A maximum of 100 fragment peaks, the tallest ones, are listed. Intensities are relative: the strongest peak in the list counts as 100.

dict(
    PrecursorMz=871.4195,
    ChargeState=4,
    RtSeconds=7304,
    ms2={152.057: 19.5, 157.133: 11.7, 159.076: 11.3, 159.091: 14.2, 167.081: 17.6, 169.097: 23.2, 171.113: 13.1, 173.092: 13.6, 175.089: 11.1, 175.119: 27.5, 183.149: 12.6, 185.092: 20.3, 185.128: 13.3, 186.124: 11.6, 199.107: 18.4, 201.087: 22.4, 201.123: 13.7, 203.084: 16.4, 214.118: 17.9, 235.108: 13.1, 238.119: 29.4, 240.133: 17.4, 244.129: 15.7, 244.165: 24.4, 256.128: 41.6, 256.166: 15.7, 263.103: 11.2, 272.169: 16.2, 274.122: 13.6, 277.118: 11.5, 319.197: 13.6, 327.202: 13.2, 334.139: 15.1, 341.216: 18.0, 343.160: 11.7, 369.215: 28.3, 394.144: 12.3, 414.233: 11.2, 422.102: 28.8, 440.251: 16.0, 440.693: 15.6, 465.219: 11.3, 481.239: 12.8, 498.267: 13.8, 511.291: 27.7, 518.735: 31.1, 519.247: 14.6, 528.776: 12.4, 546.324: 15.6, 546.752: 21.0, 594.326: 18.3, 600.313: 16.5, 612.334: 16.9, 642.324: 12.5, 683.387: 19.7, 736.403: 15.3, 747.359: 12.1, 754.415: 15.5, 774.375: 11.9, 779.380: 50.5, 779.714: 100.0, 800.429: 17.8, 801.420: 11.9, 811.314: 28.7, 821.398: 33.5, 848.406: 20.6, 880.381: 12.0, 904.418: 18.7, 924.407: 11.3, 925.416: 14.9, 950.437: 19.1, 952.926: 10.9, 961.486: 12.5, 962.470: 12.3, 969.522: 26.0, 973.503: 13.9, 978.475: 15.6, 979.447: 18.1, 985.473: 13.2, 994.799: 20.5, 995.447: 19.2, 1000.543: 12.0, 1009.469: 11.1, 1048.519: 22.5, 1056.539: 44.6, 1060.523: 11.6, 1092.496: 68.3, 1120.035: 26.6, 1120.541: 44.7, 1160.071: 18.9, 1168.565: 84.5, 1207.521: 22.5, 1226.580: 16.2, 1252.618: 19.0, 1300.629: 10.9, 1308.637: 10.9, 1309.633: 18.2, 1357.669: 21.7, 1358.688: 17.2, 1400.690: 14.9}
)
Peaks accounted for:
mz,ion
319.197,y3 +TAK
546.324,y5 +NI
683.387,y6 +H
969.522,y10
1056.539,y11 +S
528.776,y11(2+)
978.475,y19(2+)
1120.035,y21(2+) +PW
1168.565,y22(2+) +P
779.380,y22(3+)
244.129,b3 +AAT
612.334,b7
754.415,b9 +AA
201.123,y2-NH3
642.324,y13-NH3(2+)
481.239,b6-H2O
594.326,b7-H2O
736.403,b9-H2O
1226.580,b13-H2O
238.119,int PSA-H2O
256.128,int PSA
256.166,int ALA
274.122,int AAM
327.202,int ALAA
369.215,int PSAL
394.144,int MFD
440.251,int PSALA
159.091,imm. W
779.714,y22(3+) 13C
1120.541,y21(2+) 13C
ID: AATPSALAAMFDPPWTTC[Carbamidomethyl]HVGMISGGTAHNITAK
Match probability: 0.90
Elemental formula: C152H236N42O46S3 | Calculated monoisotopic mass: 3481.6581 Da | Precursor error: -2.6 ppm

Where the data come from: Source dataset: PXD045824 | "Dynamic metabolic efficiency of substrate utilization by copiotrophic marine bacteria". The study's record names Alteromonas macleodii and Ruegeria pomeroyi DSS-3. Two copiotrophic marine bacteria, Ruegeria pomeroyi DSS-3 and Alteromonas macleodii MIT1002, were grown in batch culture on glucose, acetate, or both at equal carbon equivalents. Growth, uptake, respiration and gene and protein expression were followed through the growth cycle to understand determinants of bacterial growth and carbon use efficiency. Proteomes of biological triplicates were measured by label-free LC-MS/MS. Conditions of this sample: strain: DSS-3; material: cells; medium: glucose + acetate. Digestion enzyme: trypsin. These spectra were measured on Orbitrap Fusion.